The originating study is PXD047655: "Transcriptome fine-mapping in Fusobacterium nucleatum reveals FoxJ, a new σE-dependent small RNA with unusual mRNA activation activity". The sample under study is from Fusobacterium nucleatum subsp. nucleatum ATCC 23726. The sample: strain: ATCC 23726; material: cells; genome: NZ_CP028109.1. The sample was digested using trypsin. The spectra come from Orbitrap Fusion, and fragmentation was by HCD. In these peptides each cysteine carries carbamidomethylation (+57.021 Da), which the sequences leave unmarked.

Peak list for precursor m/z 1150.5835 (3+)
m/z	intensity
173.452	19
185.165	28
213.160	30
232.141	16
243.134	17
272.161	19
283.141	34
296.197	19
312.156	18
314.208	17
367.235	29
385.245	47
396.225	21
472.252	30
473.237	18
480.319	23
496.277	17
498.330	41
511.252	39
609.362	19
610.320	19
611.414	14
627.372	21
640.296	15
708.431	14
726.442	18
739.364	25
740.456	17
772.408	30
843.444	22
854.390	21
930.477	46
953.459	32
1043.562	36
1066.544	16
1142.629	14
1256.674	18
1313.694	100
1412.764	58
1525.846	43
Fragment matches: nothing assigned
Sequence: not identified
Precursor neutral mass: 3448.729 Da